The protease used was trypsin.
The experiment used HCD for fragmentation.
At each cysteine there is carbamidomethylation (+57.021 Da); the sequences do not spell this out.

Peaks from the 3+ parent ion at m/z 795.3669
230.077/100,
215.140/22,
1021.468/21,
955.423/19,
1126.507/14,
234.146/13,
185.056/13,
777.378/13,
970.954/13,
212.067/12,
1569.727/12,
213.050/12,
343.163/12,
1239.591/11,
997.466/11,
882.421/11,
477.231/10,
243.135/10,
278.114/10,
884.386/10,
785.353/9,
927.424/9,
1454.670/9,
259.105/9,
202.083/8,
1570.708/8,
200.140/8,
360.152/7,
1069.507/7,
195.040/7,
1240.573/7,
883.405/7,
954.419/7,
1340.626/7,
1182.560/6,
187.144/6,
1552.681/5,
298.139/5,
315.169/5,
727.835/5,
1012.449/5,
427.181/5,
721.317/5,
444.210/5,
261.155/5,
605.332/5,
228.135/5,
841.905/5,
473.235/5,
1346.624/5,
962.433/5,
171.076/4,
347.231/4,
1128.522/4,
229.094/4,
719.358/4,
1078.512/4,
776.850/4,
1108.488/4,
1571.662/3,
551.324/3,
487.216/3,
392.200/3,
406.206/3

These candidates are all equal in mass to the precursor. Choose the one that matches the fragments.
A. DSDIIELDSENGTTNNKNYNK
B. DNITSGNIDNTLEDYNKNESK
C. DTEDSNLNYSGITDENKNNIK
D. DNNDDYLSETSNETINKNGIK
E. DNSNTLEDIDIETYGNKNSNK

Candidate B: DNITSGNIDNTLEDYNKNESK. Ion types: b and y; matched: 1 for A, 21 for B, 0 for C, 1 for D and 2 for E.

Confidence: near certain
Ion assignments: y2 = 234.146; y4 = 477.231; y5 = 605.332; y6 = 719.358; y7 = 882.421; y8 = 997.466; y9 = 1126.507; y10 = 1239.591; y11 = 1340.626; y12 = 1454.670; y12 2+ = 727.835; y13 = 1569.727; y13 2+ = 785.353; y14 2+ = 841.905; y16 2+ = 927.424; y17 2+ = 970.954; y18 2+ = 1021.468; b2 = 230.077; b3 = 343.163; b4 = 444.210; b17 2+ = 954.419; y9-H2O = 1108.488; y13-NH3 = 1552.681; y13-NH3 2+ = 776.850; y17-NH3 2+ = 962.433; y18-H2O 2+ = 1012.449; y19-NH3 2+ = 1069.507; b2-H2O = 212.067; b2-NH3 = 213.050; b4-NH3 = 427.181; b12-H2O = 1240.573; a2 = 202.083; a3 = 315.169; int IT-CO = 187.144; int NI-CO = 200.140; int IT = 215.140; int NI = 228.135; int LE = 243.135; int SGN = 259.105; int YN = 278.114; int TSGN = 360.152; int YNK = 406.206